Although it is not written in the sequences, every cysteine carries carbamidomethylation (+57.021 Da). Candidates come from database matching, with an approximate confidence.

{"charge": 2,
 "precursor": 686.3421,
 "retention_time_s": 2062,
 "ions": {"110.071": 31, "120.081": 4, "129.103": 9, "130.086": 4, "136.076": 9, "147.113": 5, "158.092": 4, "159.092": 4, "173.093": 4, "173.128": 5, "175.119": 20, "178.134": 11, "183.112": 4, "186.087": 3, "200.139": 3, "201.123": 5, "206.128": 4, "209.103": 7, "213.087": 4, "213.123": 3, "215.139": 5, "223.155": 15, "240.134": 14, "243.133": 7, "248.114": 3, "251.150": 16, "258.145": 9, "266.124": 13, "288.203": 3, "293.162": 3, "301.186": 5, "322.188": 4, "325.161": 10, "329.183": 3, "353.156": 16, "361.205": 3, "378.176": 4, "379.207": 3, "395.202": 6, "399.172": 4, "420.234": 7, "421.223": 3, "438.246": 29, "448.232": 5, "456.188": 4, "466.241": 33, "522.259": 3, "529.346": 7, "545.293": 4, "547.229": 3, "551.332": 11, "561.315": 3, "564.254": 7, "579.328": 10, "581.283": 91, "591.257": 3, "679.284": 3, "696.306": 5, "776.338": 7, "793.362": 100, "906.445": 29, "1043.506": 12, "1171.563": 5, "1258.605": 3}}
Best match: LSGAHLPDWGYR
Estimated probability: 99%
Calculated monoisotopic mass: 1370.6731 Da
Error: -2.5 ppm
Observed mass: 1370.670 Da
Peak annotations:
- immonium H, 110.071
- immonium Y, 136.076
- y1-NH3, 158.092
- immonium W, 159.092
- a2, 173.128
- y1, 175.119
- b2-H2O, 183.112
- b2, 201.123
- int. AH, 209.103
- int. PD, 213.087
- int. HL-CO, 223.155
- b3-H2O, 240.134
- int. HL, 251.150
- b3, 258.145
- int. GAH, 266.124
- a4, 301.186
- int. AHL, 322.188
- b4, 329.183
- int. SGAH, 353.156
- y3-NH3, 378.176
- int. GAHL, 379.207
- y3, 395.202
- a5, 438.246
- b5-H2O, 448.232
- int. PDWG, 456.188
- b5, 466.241
- y8^2, 522.259
- a6, 551.332
- b6-H2O, 561.315
- y4-NH3, 564.254
- b6, 579.328
- y4, 581.283
- y5-NH3, 679.284
- y5, 696.306
- y6-NH3, 776.338
- y6, 793.362
- y7, 906.445
- y8, 1043.506
- y10, 1171.563
- y11, 1258.605

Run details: Fragmentation | HCD. Sample: chemically synthesised peptides.